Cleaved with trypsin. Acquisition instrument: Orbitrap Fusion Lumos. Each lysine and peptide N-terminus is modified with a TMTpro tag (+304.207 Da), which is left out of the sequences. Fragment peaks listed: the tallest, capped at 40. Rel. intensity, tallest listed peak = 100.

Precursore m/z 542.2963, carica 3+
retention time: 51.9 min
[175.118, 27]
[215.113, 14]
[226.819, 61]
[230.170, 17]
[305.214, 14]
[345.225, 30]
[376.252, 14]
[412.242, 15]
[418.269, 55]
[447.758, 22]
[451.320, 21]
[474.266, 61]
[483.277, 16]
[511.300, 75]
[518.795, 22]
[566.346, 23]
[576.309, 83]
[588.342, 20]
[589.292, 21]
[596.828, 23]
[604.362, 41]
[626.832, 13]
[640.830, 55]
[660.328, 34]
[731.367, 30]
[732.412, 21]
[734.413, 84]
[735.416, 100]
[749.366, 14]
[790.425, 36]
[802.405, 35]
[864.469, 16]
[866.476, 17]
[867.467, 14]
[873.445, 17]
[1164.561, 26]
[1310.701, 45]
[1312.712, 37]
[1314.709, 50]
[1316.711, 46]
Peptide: RGSFAAAADELGR (prob. 99%)
Modified residues: only the fixed ones; Calculated monoisotopic mass: 1623.8654 Da; Mass error: +1.1 ppm; Share of listed intensity explained: 47%; Bonds covered: 9 of 12; Measured neutral mass: 1623.867 Da; Order taken from the database: G2-F4, L11-G12
Labelled peaks:
[175.118, 27] [y1]
[215.113, 14] [y2-NH3]
[226.819, 61] [none]
[230.170, 17] [none]
[305.214, 14] [tag ion]
[345.225, 30] [y3]
[376.252, 14] [none]
[412.242, 15] [b5++]
[418.269, 55] [none]
[447.758, 22] [b6++]
[451.320, 21] [none]
[474.266, 61] [y4]
[483.277, 16] [b7++]
[511.300, 75] [none]
[518.795, 22] [b8++]
[566.346, 23] [none]
[576.309, 83] [b9++]
[588.342, 20] [b3-NH3]
[589.292, 21] [y5]
[596.828, 23] [none]
[604.362, 41] [none]
[626.832, 13] [none]
[640.830, 55] [b10++]
[660.328, 34] [y6]
[731.367, 30] [y7]
[732.412, 21] [none]
[734.413, 84] [none]
[735.416, 100] [b4-NH3]
[749.366, 14] [none]
[790.425, 36] [none]
[802.405, 35] [y8]
[864.469, 16] [none]
[866.476, 17] [none]
[867.467, 14] [none]
[873.445, 17] [y9]
[1164.561, 26] [y12]
[1310.701, 45] [none]
[1312.712, 37] [none]
[1314.709, 50] [none]
[1316.711, 46] [none]